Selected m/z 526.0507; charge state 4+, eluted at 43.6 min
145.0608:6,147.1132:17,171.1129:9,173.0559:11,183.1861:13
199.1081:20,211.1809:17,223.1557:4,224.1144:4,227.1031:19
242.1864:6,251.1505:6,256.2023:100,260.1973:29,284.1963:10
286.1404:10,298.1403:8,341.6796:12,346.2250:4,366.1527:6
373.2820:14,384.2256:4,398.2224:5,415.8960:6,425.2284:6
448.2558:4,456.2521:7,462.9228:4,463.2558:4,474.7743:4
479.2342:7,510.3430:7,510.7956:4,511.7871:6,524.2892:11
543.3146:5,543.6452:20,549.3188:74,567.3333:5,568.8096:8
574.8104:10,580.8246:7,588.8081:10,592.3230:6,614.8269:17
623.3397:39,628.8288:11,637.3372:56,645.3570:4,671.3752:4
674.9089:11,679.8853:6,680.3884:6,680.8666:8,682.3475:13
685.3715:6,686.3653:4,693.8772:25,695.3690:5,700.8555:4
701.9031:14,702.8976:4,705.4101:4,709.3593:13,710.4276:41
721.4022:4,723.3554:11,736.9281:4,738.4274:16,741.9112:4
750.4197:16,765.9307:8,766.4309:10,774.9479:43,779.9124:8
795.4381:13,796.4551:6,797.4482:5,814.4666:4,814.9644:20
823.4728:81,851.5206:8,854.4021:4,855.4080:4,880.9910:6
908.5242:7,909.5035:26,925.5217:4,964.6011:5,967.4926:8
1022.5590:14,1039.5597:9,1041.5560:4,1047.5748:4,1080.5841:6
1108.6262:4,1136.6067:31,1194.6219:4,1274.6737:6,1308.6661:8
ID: (+57.02)-ILGDPEALRDLLNNHILK, 80% / anything else, 20%
Measured neutral mass: 2100.174 Da
Peak annotations: 256.2023 a2, 823.4728 y14²⁺, 549.3188 y14³⁺, 774.9479 y13²⁺, 710.4276 y12²⁺, 260.1973 y2, 909.5035 y16²⁺, 814.9644 y14-NH3²⁺, 199.1081 internal PE-CO, 227.1031 internal PE, 147.1132 y1, 738.4274 y6, 701.9031 y12-NH3²⁺, 373.2820 y3, 1022.5590 b9, 682.3475 b6, 173.0559 internal GD, 674.9089 y11²⁺, 284.1963 b2, 286.1404 internal LGD, 766.4309 y13-NH3²⁺, 171.1129 b1, 298.1403 internal PEA, 851.5206 y7, 479.2342 internal LNNH, 456.2521 b4, 510.3430 y4, 251.1505 internal HI, 511.7871 b9²⁺, 366.1527 internal NNH, 880.9910 y15²⁺, 145.0608 internal GD-CO, 242.1864 y2-H2O, 964.6011 y8, 223.1557 internal HI-CO, 721.4022 y6-NH3, 814.4666 y14-H2O²⁺

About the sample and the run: The sample was prepared from Sus scrofa domesticus. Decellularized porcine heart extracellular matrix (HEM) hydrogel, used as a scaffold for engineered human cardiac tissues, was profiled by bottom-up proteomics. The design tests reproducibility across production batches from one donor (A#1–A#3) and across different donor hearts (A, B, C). Experimental condition: material: decellularized heart extracellular matrix hydrogel. enzyme=trypsin. Mass spectrometer: Q Exactive HF. Fragmentation method: HCD.